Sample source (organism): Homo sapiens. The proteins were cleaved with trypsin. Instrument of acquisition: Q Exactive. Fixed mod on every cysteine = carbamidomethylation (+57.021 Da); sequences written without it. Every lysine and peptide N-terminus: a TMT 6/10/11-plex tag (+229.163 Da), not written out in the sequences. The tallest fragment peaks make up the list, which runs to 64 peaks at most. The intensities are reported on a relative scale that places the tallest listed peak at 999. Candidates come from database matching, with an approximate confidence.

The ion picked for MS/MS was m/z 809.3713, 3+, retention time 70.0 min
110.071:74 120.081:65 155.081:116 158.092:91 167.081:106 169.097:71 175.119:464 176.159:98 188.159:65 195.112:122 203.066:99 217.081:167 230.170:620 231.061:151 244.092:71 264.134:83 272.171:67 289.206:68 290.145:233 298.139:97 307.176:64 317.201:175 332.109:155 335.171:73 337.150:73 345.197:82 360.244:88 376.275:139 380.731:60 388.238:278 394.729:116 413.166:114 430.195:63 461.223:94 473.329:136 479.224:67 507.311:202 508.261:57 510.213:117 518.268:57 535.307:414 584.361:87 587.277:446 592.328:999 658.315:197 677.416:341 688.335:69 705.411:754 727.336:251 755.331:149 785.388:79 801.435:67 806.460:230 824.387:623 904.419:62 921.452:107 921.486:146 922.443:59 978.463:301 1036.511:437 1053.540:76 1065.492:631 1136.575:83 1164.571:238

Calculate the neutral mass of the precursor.
2425.092 Da, from (m/z − 1.00728) × 3.

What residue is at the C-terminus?
Arginine, written R.

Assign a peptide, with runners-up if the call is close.
SAFGLTDDQVSGPPS[+79.9663]APAEDR
Certainty: very high, 99%
Other candidates: nothing close

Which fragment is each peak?
m/z 175.12: y1
m/z 290.15: y2
m/z 587.28: y5
m/z 658.32: y6
m/z 510.21: y9²⁺
m/z 317.20: b1
m/z 388.24: b2
m/z 535.31: b3
m/z 592.33: b4
m/z 705.41: b5
m/z 806.46: b6
m/z 921.49: b7
m/z 1036.51: b8
m/z 1164.57: b9
m/z 158.09: y1-NH3
m/z 727.34: y7-H3PO4
m/z 824.39: y8-H3PO4
m/z 461.22: y9-H3PO4²⁺
m/z 978.46: y10-H3PO4
m/z 1065.49: y11-H3PO4
m/z 289.21: a1
m/z 360.24: a2
m/z 507.31: a3
m/z 677.42: a5
m/z 1136.58: a9
m/z 155.08: internal GP
m/z 169.10: internal AP
m/z 195.11: internal PP
m/z 203.07: internal DD-CO
m/z 217.08: internal TD
m/z 231.06: internal DD
m/z 244.09: internal DQ
m/z 298.14: internal PAE
m/z 332.11: internal TDD
m/z 413.17: internal PAED
m/z 430.20: internal DQVS
m/z 120.08: imm. F
m/z 230.17: intact tag

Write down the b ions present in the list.
b1, b2, b3, b4, b5, b6, b7, b8 and b9.